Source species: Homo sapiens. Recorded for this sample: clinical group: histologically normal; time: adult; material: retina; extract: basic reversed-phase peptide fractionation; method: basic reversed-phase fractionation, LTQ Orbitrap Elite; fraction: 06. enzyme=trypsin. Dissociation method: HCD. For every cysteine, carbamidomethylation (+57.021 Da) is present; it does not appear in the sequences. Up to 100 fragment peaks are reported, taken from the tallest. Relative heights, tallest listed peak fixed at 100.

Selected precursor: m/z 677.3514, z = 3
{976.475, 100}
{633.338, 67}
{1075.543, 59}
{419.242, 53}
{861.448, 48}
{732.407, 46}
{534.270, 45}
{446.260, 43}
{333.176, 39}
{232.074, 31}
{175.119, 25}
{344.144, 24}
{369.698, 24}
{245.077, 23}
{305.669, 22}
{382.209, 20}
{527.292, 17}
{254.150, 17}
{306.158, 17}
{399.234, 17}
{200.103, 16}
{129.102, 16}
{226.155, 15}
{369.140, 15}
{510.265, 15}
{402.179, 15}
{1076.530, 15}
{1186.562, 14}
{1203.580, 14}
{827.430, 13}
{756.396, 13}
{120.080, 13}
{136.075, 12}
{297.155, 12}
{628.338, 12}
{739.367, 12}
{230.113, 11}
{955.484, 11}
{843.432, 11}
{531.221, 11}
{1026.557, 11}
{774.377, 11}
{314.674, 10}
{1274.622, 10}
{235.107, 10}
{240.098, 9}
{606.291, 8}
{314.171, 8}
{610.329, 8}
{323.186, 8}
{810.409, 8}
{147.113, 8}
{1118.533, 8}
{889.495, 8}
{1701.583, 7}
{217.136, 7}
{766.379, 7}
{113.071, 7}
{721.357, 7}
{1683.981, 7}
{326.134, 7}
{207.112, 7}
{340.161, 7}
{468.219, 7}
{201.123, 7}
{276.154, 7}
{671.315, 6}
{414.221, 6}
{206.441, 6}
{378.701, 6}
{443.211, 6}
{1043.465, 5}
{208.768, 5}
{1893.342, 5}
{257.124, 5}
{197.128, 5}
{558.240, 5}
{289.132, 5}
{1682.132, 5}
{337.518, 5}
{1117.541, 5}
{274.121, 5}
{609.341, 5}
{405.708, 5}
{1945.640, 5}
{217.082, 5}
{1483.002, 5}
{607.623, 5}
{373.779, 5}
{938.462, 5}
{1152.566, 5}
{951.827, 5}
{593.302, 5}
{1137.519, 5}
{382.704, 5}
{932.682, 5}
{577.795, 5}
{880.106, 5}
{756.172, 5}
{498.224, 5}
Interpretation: RLQ[Deamidated]QTQAQVDEVVDIMR
ID confidence: almost certain
PTMs: deamidation on Q3; Elemental formula: C84H144N26O30S; Error: +3.0 ppm; Intensity explained: 58%; Backbone bonds with an ion: 14 of 16; Protein match: Vesicle-associated membrane protein 2 (VAMP2, P63027); Protein positions: 31-47; Taxon: Homo sapiens; Observed mass: 2029.032 Da
Explained peaks: y8 (976.475) | y5 (633.338) | y9 (1075.543) | y3 (419.242) | y7 (861.448) | y6 (732.407) | y4 (534.270) | y1 (175.119) | int VDE (344.144) | b6-H2O²⁺ (369.698) | int DE (245.077) | b5-H2O²⁺ (305.669) | b3-NH3 (382.209) | b4 (527.292) | y2 (306.158) | b3 (399.234) | int QA (200.103) | b4-NH3 (510.265) | b7 (827.430) | b6 (756.396) | b5 (628.338) | b6-NH3 (739.367) | int QT (230.113) | b8 (955.484) | y7-H2O (843.432) | b5²⁺ (314.674) | int VVD (314.171) | b5-H2O (610.329) | b7-NH3 (810.409) | int VDE-H2O (326.134) | b7²⁺ (414.221) | b6²⁺ (378.701) | int VDEV (443.211) | y2-NH3 (289.132) | b7-NH3²⁺ (405.708) | int DE-CO (217.082) | b8-NH3 (938.462) | b10-NH3 (1152.566) | y10-H2O²⁺ (593.302)